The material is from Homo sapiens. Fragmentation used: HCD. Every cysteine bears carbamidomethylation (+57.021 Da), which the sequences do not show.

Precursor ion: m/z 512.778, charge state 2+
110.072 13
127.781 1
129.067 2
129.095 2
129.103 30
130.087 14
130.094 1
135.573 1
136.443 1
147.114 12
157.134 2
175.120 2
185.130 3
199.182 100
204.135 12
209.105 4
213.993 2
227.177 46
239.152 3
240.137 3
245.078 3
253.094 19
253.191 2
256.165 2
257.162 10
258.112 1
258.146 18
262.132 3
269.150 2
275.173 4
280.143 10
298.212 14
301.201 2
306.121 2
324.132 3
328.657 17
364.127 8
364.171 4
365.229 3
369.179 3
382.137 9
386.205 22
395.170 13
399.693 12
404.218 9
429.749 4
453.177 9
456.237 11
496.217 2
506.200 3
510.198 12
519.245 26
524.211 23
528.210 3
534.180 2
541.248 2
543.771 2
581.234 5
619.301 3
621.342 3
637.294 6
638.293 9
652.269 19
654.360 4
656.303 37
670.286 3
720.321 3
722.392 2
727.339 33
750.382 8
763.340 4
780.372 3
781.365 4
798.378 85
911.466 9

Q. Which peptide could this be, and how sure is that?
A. LLAAHDEQK (confident)

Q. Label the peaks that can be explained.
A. 110.072 -> imm(H); 129.103 -> y1-H2O+; 130.087 -> y1-NH3+; 147.114 -> y1+; 157.134 -> internal LA-CO; 185.130 -> internal LA; 199.182 -> a2+; 209.105 -> internal AH; 227.177 -> b2+; 245.078 -> internal DE; 253.094 -> internal HD; 256.165 -> internal LAA; 257.162 -> y2-H2O+; 258.112 -> internal EQ; 258.146 -> y2-NH3+; 275.173 -> y2+; 280.143 -> internal AAH; 298.212 -> b3+; 324.132 -> internal AHD; 328.657 -> y5++; 364.127 -> internal HDE-H2O; 364.171 -> y6++; 382.137 -> internal HDE; 386.205 -> y3-H2O+; 395.170 -> internal AAHD; 399.693 -> y7++; 404.218 -> y3+; 453.177 -> internal AHDE; 456.237 -> y8++; 510.198 -> internal HDEQ; 519.245 -> y4+; 621.342 -> b6+; 638.293 -> y5-H2O+; 656.303 -> y5+; 722.392 -> a7+; 727.339 -> y6+; 750.382 -> b7+; 780.372 -> y7-H2O+; 798.378 -> y7+; 911.466 -> y8+

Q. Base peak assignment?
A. The m/z 199.182 peak is a2+, meaning the first 2 residues (LL), charge 1+, minus CO.